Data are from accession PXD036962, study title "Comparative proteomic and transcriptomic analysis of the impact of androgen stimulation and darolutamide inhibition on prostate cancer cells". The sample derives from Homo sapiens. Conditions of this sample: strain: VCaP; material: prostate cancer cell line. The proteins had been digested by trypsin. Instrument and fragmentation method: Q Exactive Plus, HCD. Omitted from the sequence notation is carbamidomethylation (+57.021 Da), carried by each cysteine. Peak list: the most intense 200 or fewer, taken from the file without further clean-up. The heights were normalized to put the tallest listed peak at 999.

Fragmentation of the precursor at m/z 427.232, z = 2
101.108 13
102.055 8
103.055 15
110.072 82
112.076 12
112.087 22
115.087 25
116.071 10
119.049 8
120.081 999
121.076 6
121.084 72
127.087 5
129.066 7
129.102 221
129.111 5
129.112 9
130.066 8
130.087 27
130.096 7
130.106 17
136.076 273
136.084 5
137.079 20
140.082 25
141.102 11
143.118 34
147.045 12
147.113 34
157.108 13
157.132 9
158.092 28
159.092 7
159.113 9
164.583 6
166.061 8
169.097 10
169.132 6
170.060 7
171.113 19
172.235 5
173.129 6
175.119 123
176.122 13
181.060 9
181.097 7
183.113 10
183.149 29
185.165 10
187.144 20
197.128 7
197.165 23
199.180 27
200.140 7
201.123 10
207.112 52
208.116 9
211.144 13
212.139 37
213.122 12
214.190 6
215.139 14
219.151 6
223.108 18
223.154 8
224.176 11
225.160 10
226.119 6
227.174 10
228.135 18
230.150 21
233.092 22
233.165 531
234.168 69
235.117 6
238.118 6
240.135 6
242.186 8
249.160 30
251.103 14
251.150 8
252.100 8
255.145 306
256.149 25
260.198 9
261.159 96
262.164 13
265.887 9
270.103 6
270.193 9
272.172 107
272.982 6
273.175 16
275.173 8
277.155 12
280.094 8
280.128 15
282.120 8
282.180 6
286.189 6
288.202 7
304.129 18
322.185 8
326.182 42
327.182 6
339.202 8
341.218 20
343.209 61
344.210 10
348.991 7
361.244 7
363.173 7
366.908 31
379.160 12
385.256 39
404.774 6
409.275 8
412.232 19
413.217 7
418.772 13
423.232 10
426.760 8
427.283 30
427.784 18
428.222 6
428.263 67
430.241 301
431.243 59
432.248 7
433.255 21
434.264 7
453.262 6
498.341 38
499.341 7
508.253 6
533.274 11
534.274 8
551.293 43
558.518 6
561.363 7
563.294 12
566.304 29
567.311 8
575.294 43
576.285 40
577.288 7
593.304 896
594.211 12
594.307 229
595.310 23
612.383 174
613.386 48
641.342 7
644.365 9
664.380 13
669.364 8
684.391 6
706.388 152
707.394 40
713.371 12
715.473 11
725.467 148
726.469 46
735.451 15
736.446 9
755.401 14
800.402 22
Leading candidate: FLYSAPR
Reliability: confident
PTMs: none
Calculated mass: 852.4494 Da
Matched intensity: 68%
Backbone bonds with an ion: 6 of 6
Residues whose order the peaks leave open: none
Peak identities: 112.09 imm(R-NH3), 120.08 imm(F), 121.08 imm(F) isotope, 129.11 imm(R), 136.08 imm(Y), 137.08 imm(Y) isotope, 141.10 int(AP-CO), 157.11 y1-H2O, 158.09 y1-NH3, 169.10 int(AP), 175.12 y1, 176.12 y1 isotope, 207.11 y4-NH3^2+, 223.11 int(YS-CO), 233.09 int(YS-H2O), 233.17 a2, 234.17 a2 isotope, 249.16 int(LY-CO), 251.10 int(YS), 255.15 y2-NH3, 256.15 y2-NH3 isotope, 261.16 b2, 262.16 b2 isotope, 272.17 y2, 273.18 y2 isotope, 277.16 int(LY), 326.18 y3-NH3, 343.21 y3, 344.21 y3 isotope, 412.23 y4-H2O, 413.22 y4-NH3, 430.24 y4, 431.24 y4 isotope, 432.25 y4 2nd isotope, 575.29 y5-H2O, 593.30 y5, 594.31 y5 isotope, 595.31 y5 2nd isotope, 706.39 y6, 707.39 y6 isotope